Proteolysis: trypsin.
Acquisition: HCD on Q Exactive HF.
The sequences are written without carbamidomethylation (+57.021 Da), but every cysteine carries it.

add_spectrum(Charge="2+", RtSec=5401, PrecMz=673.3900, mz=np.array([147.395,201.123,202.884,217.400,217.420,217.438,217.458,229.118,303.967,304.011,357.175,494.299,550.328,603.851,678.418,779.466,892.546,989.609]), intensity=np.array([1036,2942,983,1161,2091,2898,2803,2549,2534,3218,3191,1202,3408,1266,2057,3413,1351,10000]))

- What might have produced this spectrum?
  LDQPITALTVFK
Reliability: confident

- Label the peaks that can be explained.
  494.299 = y4; 678.418 = y6; 779.466 = y7; 892.546 = y8; 989.609 = y9; 229.118 = b2; 357.175 = b3; 550.328 = y10-H2O++; 201.123 = a2

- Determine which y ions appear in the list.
  y4, y6, y7, y8 and y9.

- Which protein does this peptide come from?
  Tetratricopeptide repeat protein 8 isoform X1 (ttc8, A0AC58HNR5), residues 276 to 287.